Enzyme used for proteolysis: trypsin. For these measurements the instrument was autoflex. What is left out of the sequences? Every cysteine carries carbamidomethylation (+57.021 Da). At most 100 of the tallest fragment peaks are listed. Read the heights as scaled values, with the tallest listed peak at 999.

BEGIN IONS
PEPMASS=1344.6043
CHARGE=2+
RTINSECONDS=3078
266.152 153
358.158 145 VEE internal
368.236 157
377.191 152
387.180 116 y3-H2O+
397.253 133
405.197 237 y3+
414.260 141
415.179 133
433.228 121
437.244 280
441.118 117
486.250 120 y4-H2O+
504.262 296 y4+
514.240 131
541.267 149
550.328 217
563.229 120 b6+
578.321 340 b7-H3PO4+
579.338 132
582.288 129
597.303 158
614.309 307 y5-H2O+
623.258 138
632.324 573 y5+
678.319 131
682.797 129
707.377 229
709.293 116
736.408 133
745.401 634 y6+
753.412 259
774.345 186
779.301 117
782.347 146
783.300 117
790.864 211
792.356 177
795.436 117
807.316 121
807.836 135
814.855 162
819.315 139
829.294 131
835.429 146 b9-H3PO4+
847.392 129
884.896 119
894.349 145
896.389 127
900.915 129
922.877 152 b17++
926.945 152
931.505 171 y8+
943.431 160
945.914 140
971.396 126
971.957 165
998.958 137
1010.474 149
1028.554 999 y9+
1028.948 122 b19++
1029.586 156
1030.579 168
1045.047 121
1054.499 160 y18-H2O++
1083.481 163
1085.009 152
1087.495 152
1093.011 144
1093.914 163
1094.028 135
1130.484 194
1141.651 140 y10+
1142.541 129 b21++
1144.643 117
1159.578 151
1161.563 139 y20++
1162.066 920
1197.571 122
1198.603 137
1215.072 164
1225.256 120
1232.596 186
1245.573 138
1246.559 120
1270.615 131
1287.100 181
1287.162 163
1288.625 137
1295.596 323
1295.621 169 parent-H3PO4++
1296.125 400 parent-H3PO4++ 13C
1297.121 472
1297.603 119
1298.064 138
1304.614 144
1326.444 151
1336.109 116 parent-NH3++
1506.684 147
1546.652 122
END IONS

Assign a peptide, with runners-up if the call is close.
GAAS[Phospho]PVLQEDHCDSLPSVLQVEEK
Estimated probability: 0.98